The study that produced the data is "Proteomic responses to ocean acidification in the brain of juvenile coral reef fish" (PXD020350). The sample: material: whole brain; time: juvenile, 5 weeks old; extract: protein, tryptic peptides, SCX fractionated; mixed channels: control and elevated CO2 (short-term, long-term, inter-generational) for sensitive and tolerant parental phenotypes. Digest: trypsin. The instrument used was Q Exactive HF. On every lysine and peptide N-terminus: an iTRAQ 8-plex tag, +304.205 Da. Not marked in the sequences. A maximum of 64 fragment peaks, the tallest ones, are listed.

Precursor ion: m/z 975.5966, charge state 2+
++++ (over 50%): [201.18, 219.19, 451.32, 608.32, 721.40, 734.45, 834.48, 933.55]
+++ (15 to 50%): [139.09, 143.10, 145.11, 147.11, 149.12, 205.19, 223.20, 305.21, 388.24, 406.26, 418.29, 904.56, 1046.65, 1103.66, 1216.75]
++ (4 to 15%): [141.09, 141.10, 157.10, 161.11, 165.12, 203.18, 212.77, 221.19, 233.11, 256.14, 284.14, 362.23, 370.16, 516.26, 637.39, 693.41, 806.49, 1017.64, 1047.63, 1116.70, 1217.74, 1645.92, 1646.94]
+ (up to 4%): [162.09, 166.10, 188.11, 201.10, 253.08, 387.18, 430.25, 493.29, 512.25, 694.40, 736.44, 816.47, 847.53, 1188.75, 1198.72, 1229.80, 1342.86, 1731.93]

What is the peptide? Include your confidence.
{"TSDLIVLGLPWK": "near certain"}

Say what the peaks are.
y3	734.45
b3	608.32
y1	451.32
b5	834.48
b4	721.40
b6	933.55
b8	1103.66
y5	904.56
intact tag	305.21
b7	1046.65
b9	1216.75
b1	406.26
y6	1017.64
y7	1116.70
a5	806.49
a4	693.41
int(PW-CO)	256.14
y2	637.39
int(PW)	284.14
a9	1188.75
b2	493.29
y9	1342.86
y4	847.53
b9-H2O	1198.72
b5-H2O	816.47

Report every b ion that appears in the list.
b1, b2, b3, b4, b5, b6, b7, b8 and b9.

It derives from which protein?
TAR DNA-binding protein 43 (A0A3Q1FU06), residues 104 to 115 (shared; other genes: 1).